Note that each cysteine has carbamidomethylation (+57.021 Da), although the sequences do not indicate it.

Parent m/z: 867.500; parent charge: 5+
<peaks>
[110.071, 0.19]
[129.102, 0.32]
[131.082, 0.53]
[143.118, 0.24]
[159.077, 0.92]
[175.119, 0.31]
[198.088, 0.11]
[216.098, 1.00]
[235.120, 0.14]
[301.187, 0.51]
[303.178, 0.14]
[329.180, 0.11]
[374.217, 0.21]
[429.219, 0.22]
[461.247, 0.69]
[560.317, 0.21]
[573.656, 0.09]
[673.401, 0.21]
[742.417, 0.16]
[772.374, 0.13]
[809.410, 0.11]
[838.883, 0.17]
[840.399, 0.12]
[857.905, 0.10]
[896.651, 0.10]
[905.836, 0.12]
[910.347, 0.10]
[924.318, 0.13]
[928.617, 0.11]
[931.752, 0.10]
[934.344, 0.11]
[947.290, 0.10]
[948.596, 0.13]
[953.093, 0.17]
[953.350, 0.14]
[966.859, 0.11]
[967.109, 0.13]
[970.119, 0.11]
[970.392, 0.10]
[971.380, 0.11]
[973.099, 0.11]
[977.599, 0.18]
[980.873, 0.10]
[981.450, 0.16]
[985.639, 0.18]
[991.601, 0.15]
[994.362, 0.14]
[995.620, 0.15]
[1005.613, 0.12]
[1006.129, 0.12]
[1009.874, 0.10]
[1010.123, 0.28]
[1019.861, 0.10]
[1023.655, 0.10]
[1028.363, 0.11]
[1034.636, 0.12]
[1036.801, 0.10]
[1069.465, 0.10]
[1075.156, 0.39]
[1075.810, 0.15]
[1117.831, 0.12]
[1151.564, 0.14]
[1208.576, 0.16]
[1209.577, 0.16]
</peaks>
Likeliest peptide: no reliable match

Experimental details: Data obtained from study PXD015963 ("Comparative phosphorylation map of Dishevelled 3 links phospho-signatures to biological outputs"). The sample was prepared from Homo sapiens. Sample conditions: strain: HEK293T; material: cells, anti-FLAG immunoprecipitate (DVL3 gel band); genotype: FLAG-DVL3 overexpression; treatment: NEK2 co-expression; extract: TiO2 phosphopeptide enrichment. Proteolytic enzyme: trypsin. Mass spectrometer LTQ Orbitrap Elite, fragmentation HCD.